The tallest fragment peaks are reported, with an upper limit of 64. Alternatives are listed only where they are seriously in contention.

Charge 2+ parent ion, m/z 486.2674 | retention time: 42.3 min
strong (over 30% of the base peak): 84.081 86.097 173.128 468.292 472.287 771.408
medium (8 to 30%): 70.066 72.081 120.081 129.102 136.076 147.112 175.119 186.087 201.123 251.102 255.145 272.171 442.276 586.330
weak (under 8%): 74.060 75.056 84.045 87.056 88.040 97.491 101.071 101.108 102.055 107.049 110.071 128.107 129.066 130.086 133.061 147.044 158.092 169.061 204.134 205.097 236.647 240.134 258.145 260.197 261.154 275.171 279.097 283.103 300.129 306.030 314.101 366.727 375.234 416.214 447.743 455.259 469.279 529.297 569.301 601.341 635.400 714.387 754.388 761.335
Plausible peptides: {"SLGQNPSLR": "very high"}
Molecular formula: C40H70N14O14; Bond coverage: 6 of 8; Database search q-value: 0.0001; Source protein: Semaphorin-3B (Sema3b, Q62177); Residues: 202-210; Protein's organism: Mus musculus; Order taken from the database: S1-L2, S7-L8
Annotated peaks:
70.066: imm(P)
84.045: imm(Q-NH3)
86.097: imm(L/I)
87.056: imm(N)
101.071: imm(Q)
158.092: y1-NH3
173.128: a2
175.119: y1
186.087: int(GQ)
201.123: b2
236.647: y4 2+
240.134: b3-H2O
258.145: b3
300.129: int(GQN)
375.234: y3
455.259: y4-NH3
472.287: y4
569.301: y5-NH3
586.330: y5
714.387: y6
754.388: y7-NH3
771.408: y7

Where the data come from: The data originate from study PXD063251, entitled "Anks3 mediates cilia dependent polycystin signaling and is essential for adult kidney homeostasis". The sample was sourced from Mus musculus. Digestion of the proteins employed trypsin. Acquired on Q Exactive Plus.